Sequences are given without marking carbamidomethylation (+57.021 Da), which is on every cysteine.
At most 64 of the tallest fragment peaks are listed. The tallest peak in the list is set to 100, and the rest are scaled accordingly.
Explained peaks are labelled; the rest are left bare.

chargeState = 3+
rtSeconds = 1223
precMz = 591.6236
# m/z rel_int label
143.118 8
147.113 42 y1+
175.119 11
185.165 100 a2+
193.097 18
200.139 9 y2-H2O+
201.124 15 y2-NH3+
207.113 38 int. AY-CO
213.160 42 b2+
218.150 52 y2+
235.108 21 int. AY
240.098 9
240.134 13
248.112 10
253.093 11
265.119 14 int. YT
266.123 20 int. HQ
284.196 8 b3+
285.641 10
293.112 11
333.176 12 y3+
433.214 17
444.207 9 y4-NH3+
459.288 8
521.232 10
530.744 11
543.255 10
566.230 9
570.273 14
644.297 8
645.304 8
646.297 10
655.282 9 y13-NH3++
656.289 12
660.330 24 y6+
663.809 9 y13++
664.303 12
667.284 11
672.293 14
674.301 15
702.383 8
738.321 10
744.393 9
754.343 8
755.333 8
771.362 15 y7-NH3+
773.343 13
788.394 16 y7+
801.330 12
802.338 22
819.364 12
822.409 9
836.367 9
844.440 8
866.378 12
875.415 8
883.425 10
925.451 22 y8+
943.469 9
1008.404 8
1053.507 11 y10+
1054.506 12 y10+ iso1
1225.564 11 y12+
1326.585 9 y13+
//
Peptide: LVAYTGDGAHQAQQDAK
Probability correct: 99%
Modified residues: none | Formula: C75H117N23O27 | Monoisotopic mass: 1771.8489 Da | Share of listed intensity explained: 54% | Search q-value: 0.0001 | Protein: Alanine--tRNA ligase (ALA1, A0A175W3M3) | Protein positions: 839-855 | Taxon: Madurella mycetomatis | Observed mass: 1771.849 Da

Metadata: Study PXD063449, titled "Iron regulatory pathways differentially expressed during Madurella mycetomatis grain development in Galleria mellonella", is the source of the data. Taxonomy: Madurella mycetomatis. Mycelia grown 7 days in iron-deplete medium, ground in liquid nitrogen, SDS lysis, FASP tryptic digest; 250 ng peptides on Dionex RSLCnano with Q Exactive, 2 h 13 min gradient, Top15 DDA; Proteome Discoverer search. Conditions of this sample: strain: MM55; material: mycelia; treatment: iron limitation; time: 7 days; medium: iron-deplete yeast nitrogen base with glucose and glutamine, pH 6.5; extract: SDS lysate, FASP tryptic digest. Peptides were generated by digestion with trypsin. Acquisition: HCD on Q Exactive.